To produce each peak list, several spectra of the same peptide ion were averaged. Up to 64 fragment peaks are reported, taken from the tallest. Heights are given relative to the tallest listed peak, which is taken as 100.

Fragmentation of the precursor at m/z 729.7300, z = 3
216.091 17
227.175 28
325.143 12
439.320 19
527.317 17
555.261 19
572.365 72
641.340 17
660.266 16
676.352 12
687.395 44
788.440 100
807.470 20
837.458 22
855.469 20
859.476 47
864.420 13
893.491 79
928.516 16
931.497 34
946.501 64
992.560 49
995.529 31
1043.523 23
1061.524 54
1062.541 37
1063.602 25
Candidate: ILVLDEATASIDSATDAILQK - almost certain, 99%
Calculated monoisotopic mass: 2186.1682 Da
Residues the ladder does not order: V3-L4, D5-T8, A9-I11, A17-K21
Fragment annotation: 788.440 is y7; 572.365 is y5; 946.501 is y9; 1061.524 is y10; 859.476 is y8; 687.395 is y6; 1062.541 is y10 isotope; 995.529 is b10-H2O; 227.175 is b2; 1043.523 is y10-H2O; 837.458 is b8-H2O; 855.469 is b8; 439.320 is b4; 928.516 is y9-H2O

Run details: Sample from Zea mays. MS2 fragmentation method: CID.